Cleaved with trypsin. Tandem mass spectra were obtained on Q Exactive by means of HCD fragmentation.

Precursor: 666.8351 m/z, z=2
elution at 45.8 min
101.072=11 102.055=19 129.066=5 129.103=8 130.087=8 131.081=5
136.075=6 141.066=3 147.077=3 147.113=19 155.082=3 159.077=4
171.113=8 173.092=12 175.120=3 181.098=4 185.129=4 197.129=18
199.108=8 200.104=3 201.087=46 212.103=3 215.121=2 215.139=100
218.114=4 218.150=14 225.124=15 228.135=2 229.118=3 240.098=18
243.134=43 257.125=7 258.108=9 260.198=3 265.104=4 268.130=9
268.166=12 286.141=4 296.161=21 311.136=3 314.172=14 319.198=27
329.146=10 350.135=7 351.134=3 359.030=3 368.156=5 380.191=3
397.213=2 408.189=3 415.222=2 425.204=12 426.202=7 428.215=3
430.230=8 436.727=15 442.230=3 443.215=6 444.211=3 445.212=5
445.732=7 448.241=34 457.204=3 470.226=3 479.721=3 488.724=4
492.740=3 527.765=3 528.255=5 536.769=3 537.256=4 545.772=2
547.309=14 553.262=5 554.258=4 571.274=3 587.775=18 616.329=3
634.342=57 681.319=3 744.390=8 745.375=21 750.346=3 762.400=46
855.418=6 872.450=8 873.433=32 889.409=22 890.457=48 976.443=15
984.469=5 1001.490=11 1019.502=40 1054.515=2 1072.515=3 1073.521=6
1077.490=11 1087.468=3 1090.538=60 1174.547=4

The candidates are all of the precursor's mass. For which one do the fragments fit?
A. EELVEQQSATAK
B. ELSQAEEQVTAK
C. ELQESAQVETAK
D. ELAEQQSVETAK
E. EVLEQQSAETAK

D, i.e. ELAEQQSVETAK. Count of matched b and y ions: 3 for A, 6 for B, 8 for C, 16 for D and 5 for E.

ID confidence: 99%
Peak assignments: 147.113 y1, 218.150 y2, 319.198 y3, 448.241 y4, 547.309 y5, 634.342 y6, 762.400 y7, 890.457 y8, 445.732 y8++, 1019.502 y9, 1090.538 y10, 545.772 y10++, 243.134 b2, 314.172 b3, 443.215 b4, 571.274 b5, 129.103 y1-H2O, 130.087 y1-NH3, 430.230 y4-H2O, 616.329 y6-H2O, 744.390 y7-H2O, 745.375 y7-NH3, 872.450 y8-H2O, 873.433 y8-NH3, 436.727 y8-H2O++, 1001.490 y9-H2O, 1073.521 y10-NH3, 536.769 y10-H2O++, 537.256 y10-NH3++, 225.124 b2-H2O, 296.161 b3-H2O, 425.204 b4-H2O, 553.262 b5-H2O, 681.319 b6-H2O, 102.055 a1, 215.139 a2, 415.222 a4, 155.082 int. TA-H2O, 173.092 int. TA, 185.129 int. LA, 201.087 int. AE, 229.118 int. VE, 240.098 int. EQ-H2O, 257.125 int. QQ, 258.108 int. EQ, 311.136 int. AEQ-H2O, 329.146 int. AEQ, 442.230 int. LAEQ, 444.211 int. QSVE, 457.204 int. AEQQ, 101.072 Q immonium